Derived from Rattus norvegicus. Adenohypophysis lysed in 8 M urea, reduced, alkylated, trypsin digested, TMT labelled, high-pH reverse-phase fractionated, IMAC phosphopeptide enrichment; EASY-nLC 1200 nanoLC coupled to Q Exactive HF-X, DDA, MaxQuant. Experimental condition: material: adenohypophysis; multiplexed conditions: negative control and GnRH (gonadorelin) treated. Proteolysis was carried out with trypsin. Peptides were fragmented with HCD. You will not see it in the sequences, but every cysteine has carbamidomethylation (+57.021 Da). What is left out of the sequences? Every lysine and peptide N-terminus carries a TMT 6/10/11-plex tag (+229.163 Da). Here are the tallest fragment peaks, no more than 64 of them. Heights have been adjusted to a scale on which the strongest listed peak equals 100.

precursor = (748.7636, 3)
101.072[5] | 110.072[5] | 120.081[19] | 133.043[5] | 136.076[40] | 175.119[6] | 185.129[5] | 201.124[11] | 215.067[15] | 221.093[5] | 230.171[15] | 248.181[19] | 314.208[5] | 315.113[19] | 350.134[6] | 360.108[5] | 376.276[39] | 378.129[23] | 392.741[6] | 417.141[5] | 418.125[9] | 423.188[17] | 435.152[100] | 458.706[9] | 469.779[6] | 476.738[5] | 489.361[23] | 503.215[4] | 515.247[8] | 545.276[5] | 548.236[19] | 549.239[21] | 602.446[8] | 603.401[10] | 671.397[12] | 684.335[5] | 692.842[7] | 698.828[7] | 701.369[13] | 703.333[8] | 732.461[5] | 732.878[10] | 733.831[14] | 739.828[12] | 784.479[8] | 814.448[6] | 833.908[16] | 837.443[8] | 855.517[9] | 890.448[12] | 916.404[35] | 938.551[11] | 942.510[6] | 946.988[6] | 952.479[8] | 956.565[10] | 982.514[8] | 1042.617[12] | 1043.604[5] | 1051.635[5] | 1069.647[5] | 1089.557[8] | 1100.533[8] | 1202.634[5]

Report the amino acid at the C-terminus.
That is lysine (K).

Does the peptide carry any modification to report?
Modifications to report: none.

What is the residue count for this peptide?
15 residues in total.

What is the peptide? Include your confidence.
DDIQIQFLPDNINIK
Posterior probability: 99%

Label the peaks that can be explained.
m/z 101.07: imm Q
m/z 120.08: imm F
m/z 230.17: cleaved tag
m/z 376.28: y1+
m/z 489.36: y2+
m/z 603.40: y3+
m/z 684.34: b4-NH3+
m/z 701.37: b4+
m/z 814.45: b5+
m/z 942.51: b6+
m/z 1042.62: y7+